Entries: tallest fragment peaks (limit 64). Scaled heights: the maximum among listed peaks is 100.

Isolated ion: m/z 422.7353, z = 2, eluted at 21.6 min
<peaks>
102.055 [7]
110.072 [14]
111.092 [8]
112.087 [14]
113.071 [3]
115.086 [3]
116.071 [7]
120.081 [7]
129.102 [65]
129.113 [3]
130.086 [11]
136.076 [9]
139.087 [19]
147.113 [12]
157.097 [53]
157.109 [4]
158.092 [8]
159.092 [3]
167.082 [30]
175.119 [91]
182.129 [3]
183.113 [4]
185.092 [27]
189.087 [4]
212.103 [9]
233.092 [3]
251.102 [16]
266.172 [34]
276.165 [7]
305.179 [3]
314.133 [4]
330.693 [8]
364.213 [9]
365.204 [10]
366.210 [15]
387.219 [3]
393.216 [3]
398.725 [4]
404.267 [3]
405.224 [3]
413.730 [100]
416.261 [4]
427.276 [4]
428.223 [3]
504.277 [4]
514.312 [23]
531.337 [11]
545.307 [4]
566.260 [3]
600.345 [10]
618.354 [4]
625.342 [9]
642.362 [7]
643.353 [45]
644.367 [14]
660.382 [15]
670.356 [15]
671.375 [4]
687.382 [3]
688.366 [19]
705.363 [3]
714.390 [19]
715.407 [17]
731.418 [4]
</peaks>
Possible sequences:
- (+42.01)-AAESIRR	fairly confident, 85%
Modified residues: acetylation on the N-terminus
Theoretical neutral mass: 843.4563 Da
Share of listed intensity explained: 61%
Cleavages seen: 4 of 6
Observed mass: 843.456 Da
Residues whose order the peaks leave open: S4-R6
Ion assignments:
<peaks>
102.055 [7] (imm E)
110.072 [14] (?)
111.092 [8] (?)
112.087 [14] (imm R-NH3)
113.071 [3] (?)
115.086 [3] (?)
116.071 [7] (?)
120.081 [7] (?)
129.102 [65] (?)
129.113 [3] (imm R)
130.086 [11] (?)
136.076 [9] (?)
139.087 [19] (?)
147.113 [12] (?)
157.097 [53] (a2)
157.109 [4] (y1-H2O)
158.092 [8] (y1-NH3)
159.092 [3] (?)
167.082 [30] (b2-H2O)
175.119 [91] (y1)
182.129 [3] (?)
183.113 [4] (?)
185.092 [27] (b2)
189.087 [4] (?)
212.103 [9] (?)
233.092 [3] (?)
251.102 [16] (?)
266.172 [34] (y4++)
276.165 [7] (?)
305.179 [3] (?)
314.133 [4] (b3)
330.693 [8] (y5++)
364.213 [9] (?)
365.204 [10] (?)
366.210 [15] (y6++)
387.219 [3] (?)
393.216 [3] (?)
398.725 [4] (?)
404.267 [3] (?)
405.224 [3] (?)
413.730 [100] (prec-H2O++)
416.261 [4] (?)
427.276 [4] (y3-NH3)
428.223 [3] (?)
504.277 [4] (?)
514.312 [23] (y4-NH3)
531.337 [11] (y4)
545.307 [4] (?)
566.260 [3] (?)
600.345 [10] (?)
618.354 [4] (?)
625.342 [9] (?)
642.362 [7] (y5-H2O)
643.353 [45] (y5-NH3)
644.367 [14] (?)
660.382 [15] (y5)
670.356 [15] (b6)
671.375 [4] (?)
687.382 [3] (?)
688.366 [19] (?)
705.363 [3] (?)
714.390 [19] (y6-NH3)
715.407 [17] (?)
731.418 [4] (y6)
</peaks>

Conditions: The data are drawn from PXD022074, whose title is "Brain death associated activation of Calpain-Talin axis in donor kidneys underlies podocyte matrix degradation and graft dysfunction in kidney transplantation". The sample was taken from Homo sapiens. Conditions of this sample: run type: fraction series; material: kidney cortex biopsy, pooled; fraction: gel slice 13. The protease here was trypsin. Note that the instrument was Q Exactive HF.